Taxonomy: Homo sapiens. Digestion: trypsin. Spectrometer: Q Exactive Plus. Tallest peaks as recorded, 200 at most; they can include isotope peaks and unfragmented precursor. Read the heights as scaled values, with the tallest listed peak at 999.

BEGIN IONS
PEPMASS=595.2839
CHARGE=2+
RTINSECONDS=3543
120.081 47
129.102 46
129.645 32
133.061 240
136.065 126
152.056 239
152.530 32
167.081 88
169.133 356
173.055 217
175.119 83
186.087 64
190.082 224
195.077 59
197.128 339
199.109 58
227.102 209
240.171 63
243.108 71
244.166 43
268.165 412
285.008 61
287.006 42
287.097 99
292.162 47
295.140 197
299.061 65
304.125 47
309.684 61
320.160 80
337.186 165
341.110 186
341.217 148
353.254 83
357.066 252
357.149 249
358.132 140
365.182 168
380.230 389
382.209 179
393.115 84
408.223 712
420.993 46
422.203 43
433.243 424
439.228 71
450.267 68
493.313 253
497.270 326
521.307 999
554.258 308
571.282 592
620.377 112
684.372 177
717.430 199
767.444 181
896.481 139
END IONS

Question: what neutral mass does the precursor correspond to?
Subtract 1.00728 from the m/z and multiply the result by 2: 1188.553 Da.

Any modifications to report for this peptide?
Yes - phosphorylation on S2.

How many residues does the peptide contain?
Residues: 12.

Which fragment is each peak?
b6-H3PO4 = 521.307, b5-H3PO4 = 408.223, y6 = 571.282, internal PGL = 268.165, internal PV-CO = 169.133, internal PV = 197.128, y6-NH3 = 554.258, y4-H2O = 357.149, y1 = 133.061, y2 = 190.082, y2-NH3 = 173.055, b8-H3PO4 = 717.430, b4-H3PO4 = 295.140, internal PVAN = 382.209, y7 = 684.372, y4-NH3 = 358.132, y3-NH3 = 287.097, b4 = 393.115, internal PVANG = 439.228, internal ANG = 243.108, internal AN = 186.087, y3 = 304.125

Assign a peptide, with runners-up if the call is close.
AS(ph)PGLLPVANGN, 0.99

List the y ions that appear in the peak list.
y1, y2, y3, y6 and y7.

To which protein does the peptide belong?
Myocyte-specific enhancer factor 2D (MEF2D, Q14814), residues 230 to 241.

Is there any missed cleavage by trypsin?
None present.

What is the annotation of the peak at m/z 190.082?
m/z 190.082: y2, the last 2 residues (GN), charge 1+.